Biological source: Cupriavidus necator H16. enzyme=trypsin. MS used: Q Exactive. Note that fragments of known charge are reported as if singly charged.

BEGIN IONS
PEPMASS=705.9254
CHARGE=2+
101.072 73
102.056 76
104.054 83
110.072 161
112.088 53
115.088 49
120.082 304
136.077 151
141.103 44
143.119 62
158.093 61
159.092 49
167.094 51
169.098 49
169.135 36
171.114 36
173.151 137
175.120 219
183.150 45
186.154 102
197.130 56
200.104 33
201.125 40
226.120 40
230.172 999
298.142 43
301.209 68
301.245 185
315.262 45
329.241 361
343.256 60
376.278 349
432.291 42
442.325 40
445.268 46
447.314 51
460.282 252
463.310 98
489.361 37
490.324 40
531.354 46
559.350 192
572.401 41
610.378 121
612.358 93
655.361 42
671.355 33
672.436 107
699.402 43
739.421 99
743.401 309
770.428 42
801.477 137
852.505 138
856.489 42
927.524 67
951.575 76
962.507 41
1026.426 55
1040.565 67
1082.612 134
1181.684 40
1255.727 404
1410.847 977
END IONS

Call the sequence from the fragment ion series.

With m/z 705.9254 and charge 2+, the precursor has a neutral mass of 1409.836 Da.

y ladder (C-terminus first), start = water + proton (19.018):
y1 376.278: +357.260 = K(+229.16)
y2 463.310: +87.032 = S
y3 610.378: +147.068 = F
y4 739.421: +129.043 = E
y5 852.505: +113.084 = L/I
y6 951.575: +99.070 = V
y7 1082.612: +131.037 = M
Step from the final y ion to the whole peptide (MH+): 328.23 = V with the terminal +229.16

b ions, from the N-terminus, starting at a proton (1.007):
b1 329.241: +328.234 = V with the terminal +229.16
b2 460.282: +131.041 = M
b3 559.350: +99.068 = V
b4 672.436: +113.086 = L/I
b5 801.477: +129.041 = E
From the final b ion to the full peptide (MH+, water subtracted): 591.36 = residues left unassigned

The peptide comes out as (tmt)-VMVLEFSK(tmt), calculated mass 1409.836 Da. Telling L from I takes more than these masses.

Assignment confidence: 99%
Annotated peaks: [(376.278, "y1 +K(tmt)"), (463.310, "y2 +S"), (610.378, "y3 +F"), (739.421, "y4 +E"), (852.505, "y5 +L"), (951.575, "y6 +V"), (1082.612, "y7 +M"), (329.241, "b1 +(tmt)-V"), (460.282, "b2 +M"), (559.350, "b3 +V"), (672.436, "b4 +L"), (801.477, "b5 +E"), (301.245, "a1"), (531.354, "a3"), (1410.847, "p"), (102.056, "imm E"), (104.054, "imm M"), (120.082, "imm F"), (230.172, "whole tag")]